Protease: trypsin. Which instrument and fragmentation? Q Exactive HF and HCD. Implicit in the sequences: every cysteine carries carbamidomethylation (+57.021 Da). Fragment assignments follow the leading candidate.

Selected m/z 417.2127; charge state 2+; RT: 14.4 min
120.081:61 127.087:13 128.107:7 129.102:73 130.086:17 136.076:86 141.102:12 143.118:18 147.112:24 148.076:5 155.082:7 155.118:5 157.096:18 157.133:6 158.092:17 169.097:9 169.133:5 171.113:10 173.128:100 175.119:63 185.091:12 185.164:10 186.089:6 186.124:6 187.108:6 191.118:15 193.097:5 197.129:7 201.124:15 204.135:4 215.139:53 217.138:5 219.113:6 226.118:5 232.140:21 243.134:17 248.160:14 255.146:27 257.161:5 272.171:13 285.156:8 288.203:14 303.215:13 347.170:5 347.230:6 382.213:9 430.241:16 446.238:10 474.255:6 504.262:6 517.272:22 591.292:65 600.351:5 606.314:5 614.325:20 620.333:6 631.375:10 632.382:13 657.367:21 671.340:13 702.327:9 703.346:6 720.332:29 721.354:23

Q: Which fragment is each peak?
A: {"y1": 175.119, "y2": 272.171, "y4": 504.262, "y5": 591.292, "y6": 720.332, "b2": 243.134, "y1-NH3": 158.092, "y2-NH3": 255.146, "y6-H2O": 702.327, "a2": 215.139}

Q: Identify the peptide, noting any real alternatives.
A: IESTMPR
Confidence: secure

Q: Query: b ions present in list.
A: b2.

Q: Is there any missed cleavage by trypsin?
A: Count: 0.

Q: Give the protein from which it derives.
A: Fumarate hydratase, mitochondrial (FH, A0A8V0Y9B0), residues 259 to 265.

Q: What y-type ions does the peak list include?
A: y1, y2, y4, y5 and y6.